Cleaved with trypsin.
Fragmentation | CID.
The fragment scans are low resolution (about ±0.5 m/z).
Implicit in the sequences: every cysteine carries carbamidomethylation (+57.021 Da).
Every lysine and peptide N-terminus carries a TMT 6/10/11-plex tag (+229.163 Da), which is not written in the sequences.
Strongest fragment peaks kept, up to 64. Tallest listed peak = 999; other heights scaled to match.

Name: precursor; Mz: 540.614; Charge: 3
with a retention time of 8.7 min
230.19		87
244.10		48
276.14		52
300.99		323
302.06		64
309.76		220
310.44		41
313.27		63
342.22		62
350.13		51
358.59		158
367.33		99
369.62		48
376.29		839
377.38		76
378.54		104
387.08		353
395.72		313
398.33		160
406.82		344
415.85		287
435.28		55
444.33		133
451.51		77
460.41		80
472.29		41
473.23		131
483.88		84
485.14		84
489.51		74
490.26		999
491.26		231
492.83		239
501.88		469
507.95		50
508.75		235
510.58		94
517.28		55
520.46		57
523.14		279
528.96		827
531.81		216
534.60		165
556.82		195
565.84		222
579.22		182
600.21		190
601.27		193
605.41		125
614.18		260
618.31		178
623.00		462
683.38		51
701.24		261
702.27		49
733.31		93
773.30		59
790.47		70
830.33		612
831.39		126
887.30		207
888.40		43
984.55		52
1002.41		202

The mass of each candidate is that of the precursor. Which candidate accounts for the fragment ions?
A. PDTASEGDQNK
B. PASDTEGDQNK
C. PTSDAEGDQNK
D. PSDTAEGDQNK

Candidate B, PASDTEGDQNK.

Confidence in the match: 0.98
Annotation:
309.76 y3^2
342.22 b5-H2O^2
367.33 y4^2
376.29 y1
377.38 y1 M+1
395.72 y5^2
398.33 b2
406.82 b6-H2O^2
415.85 b6^2
435.28 b7-H2O^2
444.33 b7^2
460.41 y6^2
472.29 y2-H2O
473.23 y2-NH3
485.14 b3
490.26 y2
491.26 y2 M+1
492.83 b8-H2O^2
501.88 b8^2
510.58 y7^2
534.60 parent-H2O^3
556.82 b9-H2O^2
565.84 b9^2
600.21 b4
601.27 y3-NH3
618.31 y3
623.00 b10^2
701.24 b5
702.27 b5 M+1
733.31 y4
773.30 y5-NH3
790.47 y5
830.33 b6
831.39 b6 M+1
887.30 b7
888.40 b7 M+1
1002.41 b8